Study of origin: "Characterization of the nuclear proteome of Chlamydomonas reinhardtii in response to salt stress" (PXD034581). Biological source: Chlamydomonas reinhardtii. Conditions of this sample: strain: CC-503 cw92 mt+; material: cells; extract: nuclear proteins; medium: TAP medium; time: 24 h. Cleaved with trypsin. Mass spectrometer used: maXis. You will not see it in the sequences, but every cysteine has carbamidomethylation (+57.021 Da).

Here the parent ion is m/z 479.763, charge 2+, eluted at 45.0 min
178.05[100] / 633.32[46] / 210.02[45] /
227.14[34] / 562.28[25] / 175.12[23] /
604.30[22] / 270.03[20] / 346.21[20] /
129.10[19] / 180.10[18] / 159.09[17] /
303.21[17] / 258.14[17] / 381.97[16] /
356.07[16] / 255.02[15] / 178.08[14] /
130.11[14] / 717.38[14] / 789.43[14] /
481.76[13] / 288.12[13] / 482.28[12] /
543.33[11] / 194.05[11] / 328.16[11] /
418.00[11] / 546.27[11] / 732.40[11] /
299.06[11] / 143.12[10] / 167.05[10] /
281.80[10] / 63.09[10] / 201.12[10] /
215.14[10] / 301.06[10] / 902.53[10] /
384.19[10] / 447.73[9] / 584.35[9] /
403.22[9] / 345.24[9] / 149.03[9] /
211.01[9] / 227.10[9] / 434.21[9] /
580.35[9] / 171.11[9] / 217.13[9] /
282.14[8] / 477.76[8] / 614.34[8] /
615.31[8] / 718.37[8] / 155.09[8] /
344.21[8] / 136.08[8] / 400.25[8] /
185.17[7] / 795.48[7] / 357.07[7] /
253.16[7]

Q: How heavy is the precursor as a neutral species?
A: The m/z less the proton mass (1.00728), all multiplied by 2, is 957.511 Da.

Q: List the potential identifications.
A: (ac)-ALVATDAQK (confidence 98%)

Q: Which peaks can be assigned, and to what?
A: 129.10 = y1-H2O; 227.14 = b2; 346.21 = y3; 562.28 = y5; 615.31 = y6-H2O; 633.32 = y6; 732.40 = y7

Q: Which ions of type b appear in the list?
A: b2.